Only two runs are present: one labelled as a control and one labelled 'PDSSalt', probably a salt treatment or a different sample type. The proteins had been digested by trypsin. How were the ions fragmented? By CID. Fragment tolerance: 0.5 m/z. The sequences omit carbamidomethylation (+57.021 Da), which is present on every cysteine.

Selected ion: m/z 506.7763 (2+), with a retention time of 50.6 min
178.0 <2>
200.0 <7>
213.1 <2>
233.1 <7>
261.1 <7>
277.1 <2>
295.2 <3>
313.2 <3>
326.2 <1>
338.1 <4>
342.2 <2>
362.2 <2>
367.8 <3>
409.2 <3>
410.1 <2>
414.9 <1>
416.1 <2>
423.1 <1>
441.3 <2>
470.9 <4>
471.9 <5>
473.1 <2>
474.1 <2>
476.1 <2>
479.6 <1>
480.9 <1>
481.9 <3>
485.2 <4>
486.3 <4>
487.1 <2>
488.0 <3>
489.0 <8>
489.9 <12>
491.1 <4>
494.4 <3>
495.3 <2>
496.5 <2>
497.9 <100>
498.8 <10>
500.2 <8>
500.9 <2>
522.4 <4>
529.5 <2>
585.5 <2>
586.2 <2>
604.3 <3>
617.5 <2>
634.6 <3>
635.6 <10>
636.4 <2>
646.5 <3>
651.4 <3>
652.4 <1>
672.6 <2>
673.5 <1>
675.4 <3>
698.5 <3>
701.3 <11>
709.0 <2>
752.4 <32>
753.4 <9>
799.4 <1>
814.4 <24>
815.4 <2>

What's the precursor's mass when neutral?
From (m/z − 1.00728) × 2 we get 1011.538 Da.

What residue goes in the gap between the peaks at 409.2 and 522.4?
For a gap of 113.2, the match is leucine or isoleucine (L/I), with residue mass 113.1.

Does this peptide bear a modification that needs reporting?
No, none to report.

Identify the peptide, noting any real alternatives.
LFTELAYR (prob. 99%)

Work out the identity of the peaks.
a2 (233.1), b2 (261.1), y2 (338.1), y3 (409.2), prec-H2O^2 (497.9), y4 (522.4), b5-H2O (586.2), b5 (604.3), y5 (651.4), y5+i (652.4), b6 (675.4), y6 (752.4), y6+i (753.4)

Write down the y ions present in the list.
y2, y3, y4, y5 and y6.

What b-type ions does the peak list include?
b2, b5 and b6.

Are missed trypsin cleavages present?
No missed sites.

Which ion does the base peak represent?
The ion prec-H2O^2 accounts for m/z 497.9: the whole peptide after loss of water.